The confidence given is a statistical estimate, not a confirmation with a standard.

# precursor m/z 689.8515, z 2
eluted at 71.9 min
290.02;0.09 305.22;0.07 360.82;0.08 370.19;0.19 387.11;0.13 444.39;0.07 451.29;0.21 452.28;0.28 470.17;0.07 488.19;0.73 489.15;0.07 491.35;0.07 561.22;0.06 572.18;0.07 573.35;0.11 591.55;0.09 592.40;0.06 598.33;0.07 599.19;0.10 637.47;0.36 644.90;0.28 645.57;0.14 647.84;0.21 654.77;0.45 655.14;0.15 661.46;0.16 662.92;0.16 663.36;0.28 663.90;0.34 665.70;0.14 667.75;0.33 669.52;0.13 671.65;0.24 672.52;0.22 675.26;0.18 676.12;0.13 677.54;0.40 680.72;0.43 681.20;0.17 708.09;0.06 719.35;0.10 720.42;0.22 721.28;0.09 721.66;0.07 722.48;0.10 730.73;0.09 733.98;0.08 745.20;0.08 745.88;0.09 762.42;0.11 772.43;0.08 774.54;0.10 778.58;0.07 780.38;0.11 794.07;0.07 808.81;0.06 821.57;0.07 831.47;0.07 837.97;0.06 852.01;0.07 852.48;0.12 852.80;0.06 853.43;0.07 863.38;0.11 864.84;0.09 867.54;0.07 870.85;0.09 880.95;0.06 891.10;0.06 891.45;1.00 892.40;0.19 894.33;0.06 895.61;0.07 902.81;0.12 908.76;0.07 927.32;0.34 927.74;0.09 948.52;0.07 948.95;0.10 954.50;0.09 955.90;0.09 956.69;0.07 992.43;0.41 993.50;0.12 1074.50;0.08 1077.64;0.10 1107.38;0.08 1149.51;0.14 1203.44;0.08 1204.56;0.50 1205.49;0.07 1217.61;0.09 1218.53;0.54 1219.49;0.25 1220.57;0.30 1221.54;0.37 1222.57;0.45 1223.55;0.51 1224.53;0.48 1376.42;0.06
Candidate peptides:
* (tmtpro)-FFYETPDR, 0.99
Elemental formula: C59[13C]7H92N12[15N]2O18 | Precursor error: -0.4 ppm | Explained intensity: 29% | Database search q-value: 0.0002 | Source protein: non-specific serine/threonine protein kinase (KY5_2389c, A0A291Q7F2) | Species: Streptomyces formicae | Neutral mass: 1377.688 Da
Identified fragments:
| m/z | ion |
|---|---|
| 290.02 | y2 |
| 387.11 | y3 |
| 488.19 | y4 |
| 780.38 | y6 |
| 927.32 | y7 |
| 452.28 | b1 |
| 762.42 | b3 |
| 891.45 | b4 |
| 992.43 | b5 |
| 1204.56 | b7 |
| 370.19 | y3-NH3 |
| 470.17 | y4-H2O |
| 599.19 | b2 or y5-H2O |
| 680.72 | parent-H2O^2 |
| 489.15 | y4 iso1 |
| 892.40 | b4 iso1 |
| 993.50 | b5 iso1 |
| 1205.49 | b7 iso1 |

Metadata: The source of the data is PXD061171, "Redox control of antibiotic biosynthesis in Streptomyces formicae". Organism(s): Streptomyces formicae. Conditions of this sample: material: whole-cell biomass; medium: SFM agar; time: 5 days growth. The protease used was trypsin. These are CID spectra acquired on Orbitrap Eclipse. Expect fragment mass errors of up to 0.5 m/z.